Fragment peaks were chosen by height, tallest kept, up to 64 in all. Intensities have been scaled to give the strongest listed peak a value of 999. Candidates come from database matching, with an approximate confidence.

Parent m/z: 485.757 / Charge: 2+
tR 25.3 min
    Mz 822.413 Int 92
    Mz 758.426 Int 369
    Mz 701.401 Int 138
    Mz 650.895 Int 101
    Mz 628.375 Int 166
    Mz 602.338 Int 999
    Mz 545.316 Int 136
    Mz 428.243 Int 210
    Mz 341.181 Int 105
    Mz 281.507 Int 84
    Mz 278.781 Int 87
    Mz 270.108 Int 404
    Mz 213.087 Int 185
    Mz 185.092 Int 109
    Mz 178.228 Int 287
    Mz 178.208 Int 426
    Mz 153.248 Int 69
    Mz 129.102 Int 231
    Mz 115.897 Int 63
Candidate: DPGVGGK[GG]AR (0.99)
Mods: a diglycine remnant of ubiquitin on K7; Theoretical neutral mass: 969.4992 Da; Explained intensity: 60%; Backbone bonds with an ion: 5 of 8; Protein: tRNA (34-2'-O)-methyltransferase regulator WDR6 (WDR6, Q9NNW5); Position in protein: 527-535; Protein's organism: Homo sapiens
Peaks accounted for:
a(2)+ 185.092
b(2)+ 213.087
b(3)+ 270.108
y(8)++ 428.243
y(4)+ 545.316
y(5)+ 602.338
y(6)+ 701.401
y(7)+ 758.426

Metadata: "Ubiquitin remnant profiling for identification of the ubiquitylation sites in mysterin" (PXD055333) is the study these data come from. This one is from Homo sapiens. Recorded for this sample: strain: HEK293T; material: cells; genotype: mysterin RING finger and ATPase mutant (H4014N/K2426A/K2775A) overexpression; extract: K-ε-GG ubiquitin remnant peptide enrichment. Cleaved with trypsin. MS instrument: Orbitrap Fusion Lumos | fragmentation: HCD.